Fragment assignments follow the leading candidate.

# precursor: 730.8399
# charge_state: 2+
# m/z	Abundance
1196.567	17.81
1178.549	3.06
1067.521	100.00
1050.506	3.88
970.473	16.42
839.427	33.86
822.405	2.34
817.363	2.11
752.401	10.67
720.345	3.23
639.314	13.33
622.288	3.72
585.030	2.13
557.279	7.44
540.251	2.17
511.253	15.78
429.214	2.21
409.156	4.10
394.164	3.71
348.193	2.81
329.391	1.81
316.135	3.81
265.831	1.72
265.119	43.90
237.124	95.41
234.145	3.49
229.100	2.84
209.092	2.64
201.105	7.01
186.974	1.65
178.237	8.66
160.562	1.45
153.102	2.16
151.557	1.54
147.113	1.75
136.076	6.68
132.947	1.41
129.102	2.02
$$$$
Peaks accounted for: {"y1 +K": 147.113, "y2 +S": 234.145, "y3 +N": 348.193, "y4 +Y": 511.253, "y5 +Q": 639.314, "y6 +L": 752.401, "y7 +S": 839.427, "y8 +M": 970.473, "y9 +P": 1067.521, "y10 +E": 1196.567, "b2 +TY": 265.119, "b3 +E": 394.164, "y1-18": 129.102, "y5-17": 622.288, "y7-17": 822.405, "y9-17": 1050.506, "y10-18": 1178.549, "a2": 237.124, "internal PM-28": 201.105, "internal PM": 229.100, "internal PMS": 316.135, "internal PMSLQ": 557.279, "internal PMSLQY": 720.345, "immonium Y": 136.076}
Call: TYEPMSLQYNSK [near certain, 99%]
Chemical formula: C64H97N15O22S
Error: -0.1 ppm
Matched intensity: 92%
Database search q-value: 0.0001
From protein: GAS2-like protein pickled eggs (LOC113494588, A0A7E5VKK4)
Location: 323-334
Precursor neutral mass: 1459.665 Da

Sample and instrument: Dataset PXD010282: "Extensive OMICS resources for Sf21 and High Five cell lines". Species listed for the study: Spodoptera frugiperda and Trichoplusia ni. Recorded for this sample: strain: High Five; material: cells; extract: tryptic peptides, high pH reversed-phase prefractionated; method: MaxQuant Andromeda peak list, HCD FTMS. Enzymatic digestion was performed using trypsin. Fragment m/z values are singly charged equivalents where a charge could be assigned, and as recorded otherwise.